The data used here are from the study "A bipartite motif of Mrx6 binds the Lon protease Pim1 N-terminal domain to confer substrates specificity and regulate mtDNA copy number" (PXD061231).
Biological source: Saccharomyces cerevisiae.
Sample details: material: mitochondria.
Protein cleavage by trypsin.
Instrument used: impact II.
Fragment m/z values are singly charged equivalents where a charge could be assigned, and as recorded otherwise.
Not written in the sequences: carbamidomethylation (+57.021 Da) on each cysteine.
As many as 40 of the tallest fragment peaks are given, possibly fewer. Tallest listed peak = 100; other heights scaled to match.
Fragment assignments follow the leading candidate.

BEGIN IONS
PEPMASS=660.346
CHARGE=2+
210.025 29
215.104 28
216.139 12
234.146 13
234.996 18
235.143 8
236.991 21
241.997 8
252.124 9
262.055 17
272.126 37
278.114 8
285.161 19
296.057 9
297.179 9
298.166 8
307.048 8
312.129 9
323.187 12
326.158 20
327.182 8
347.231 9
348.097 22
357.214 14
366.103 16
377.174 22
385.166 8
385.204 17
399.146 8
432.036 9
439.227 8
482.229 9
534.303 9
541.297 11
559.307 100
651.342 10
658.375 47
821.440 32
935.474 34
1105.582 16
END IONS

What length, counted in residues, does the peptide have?
12 amino acid residues.

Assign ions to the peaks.
y_2 at 234.15 | y_3 at 347.23 | y_5 at 559.31 | y_6 at 658.38 | y_7 at 821.44 | y_8 at 935.47 | y_10 at 1105.58 | b_2 at 215.10 | b_3 at 272.13 | b_4 at 385.20 | y_2-18 at 216.14 | y_5-18 at 541.30 | b_5-17 at 482.23 | a_4 at 357.21 | precursor-18(2+) at 651.34 | int NY at 278.11

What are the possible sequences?
DVGINYVPDISK
Match confidence: 0.99
Other contenders: n/a

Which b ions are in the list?
b2, b3 and b4.

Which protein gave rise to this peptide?
C-1-tetrahydrofolate synthase, mitochondrial (MIS1, P09440), residues 264 to 275.

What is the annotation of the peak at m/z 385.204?
Ion: b_4. m/z: 385.204. Corresponds to the first 4 residues (DVGI), charge 1+.

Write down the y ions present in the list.
y2, y3, y5, y6, y7, y8 and y10.